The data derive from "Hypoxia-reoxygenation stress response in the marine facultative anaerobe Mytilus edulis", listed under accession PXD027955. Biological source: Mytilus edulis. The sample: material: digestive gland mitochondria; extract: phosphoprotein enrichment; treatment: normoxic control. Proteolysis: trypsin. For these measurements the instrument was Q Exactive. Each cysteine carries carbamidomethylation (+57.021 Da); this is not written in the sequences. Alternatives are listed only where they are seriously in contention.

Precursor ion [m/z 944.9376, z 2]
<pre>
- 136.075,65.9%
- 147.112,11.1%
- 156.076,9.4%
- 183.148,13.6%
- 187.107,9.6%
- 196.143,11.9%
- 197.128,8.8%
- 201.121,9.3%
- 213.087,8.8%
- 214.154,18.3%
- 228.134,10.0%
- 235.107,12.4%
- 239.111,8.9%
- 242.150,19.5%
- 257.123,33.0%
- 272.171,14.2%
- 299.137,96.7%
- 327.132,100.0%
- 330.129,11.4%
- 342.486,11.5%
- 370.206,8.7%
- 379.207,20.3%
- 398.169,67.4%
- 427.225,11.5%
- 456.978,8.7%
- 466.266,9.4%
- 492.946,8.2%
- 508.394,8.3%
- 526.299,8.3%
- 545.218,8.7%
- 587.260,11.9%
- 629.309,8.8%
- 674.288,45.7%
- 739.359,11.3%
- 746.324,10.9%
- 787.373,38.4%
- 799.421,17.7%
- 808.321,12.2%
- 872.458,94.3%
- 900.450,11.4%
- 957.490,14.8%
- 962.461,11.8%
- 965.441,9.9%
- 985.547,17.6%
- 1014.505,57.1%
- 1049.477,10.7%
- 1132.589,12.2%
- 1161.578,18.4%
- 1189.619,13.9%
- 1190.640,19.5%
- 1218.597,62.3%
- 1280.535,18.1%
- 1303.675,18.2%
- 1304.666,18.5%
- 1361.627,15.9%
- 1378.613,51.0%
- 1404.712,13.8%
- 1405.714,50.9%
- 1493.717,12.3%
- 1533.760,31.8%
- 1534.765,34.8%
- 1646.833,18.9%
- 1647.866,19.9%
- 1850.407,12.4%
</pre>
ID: YYALCGFGGLLSCGITH (99%)
Modified residues: only the fixed ones | Calculated mass: 1887.8648 Da | Bonds covered: 15 of 16 | Residues whose order the peaks leave open: none
Peak annotations: {"156.076": "y1", "257.123": "y2", "370.206": "y3", "427.225": "y4", "587.260": "y5", "674.288": "y6", "787.373": "y7", "900.450": "y8", "957.490": "y9", "1014.505": "y10", "1161.578": "y11", "1218.597": "y12", "1378.613": "y13", "327.132": "b2", "398.169": "b3", "239.111": "y2-H2O", "299.137": "a2", "201.121": "LS internal", "228.134": "GGL internal", "235.107": "YA internal", "136.075": "immonium Y"}